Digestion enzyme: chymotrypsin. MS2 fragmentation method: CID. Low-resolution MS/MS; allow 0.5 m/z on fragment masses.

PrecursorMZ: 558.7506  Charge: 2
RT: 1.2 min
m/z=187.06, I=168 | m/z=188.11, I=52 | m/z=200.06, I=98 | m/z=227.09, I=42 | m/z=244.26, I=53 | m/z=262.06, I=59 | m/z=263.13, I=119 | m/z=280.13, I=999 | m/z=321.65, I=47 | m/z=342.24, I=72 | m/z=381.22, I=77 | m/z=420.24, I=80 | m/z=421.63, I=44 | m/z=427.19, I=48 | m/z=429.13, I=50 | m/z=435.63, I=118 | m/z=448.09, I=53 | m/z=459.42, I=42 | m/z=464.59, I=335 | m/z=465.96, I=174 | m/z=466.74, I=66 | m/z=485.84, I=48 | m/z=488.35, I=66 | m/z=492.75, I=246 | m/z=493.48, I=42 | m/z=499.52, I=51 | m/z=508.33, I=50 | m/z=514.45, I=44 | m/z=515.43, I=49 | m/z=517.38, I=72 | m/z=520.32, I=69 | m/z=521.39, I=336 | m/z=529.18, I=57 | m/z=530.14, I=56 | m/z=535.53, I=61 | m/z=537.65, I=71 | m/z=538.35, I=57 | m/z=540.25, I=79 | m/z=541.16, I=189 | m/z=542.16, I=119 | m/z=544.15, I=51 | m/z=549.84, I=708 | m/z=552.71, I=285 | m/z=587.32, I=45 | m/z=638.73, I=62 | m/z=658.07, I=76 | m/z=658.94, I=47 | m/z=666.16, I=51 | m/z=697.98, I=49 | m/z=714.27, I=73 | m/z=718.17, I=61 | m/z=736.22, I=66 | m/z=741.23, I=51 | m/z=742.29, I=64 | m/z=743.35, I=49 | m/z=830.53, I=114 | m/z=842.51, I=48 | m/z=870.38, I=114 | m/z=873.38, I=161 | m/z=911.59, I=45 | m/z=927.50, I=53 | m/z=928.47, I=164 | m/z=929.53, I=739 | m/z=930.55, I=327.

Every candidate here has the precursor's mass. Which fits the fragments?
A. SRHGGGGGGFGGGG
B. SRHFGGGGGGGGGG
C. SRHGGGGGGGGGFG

Which one? A, SRHGGGGGGFGGGG.

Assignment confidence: 99%
Assignments: 227.09 b2-NH3 | 244.26 b2 | 381.22 b3 | 420.24 b4-H2O | 435.63 b10^2 | 464.59 b11^2 | 492.75 b12^2 | 508.33 y7 | 521.39 b13^2 | 549.84 precursor-H2O^2 | 736.22 y11 | 870.38 b10 | 873.38 y12 | 927.50 b11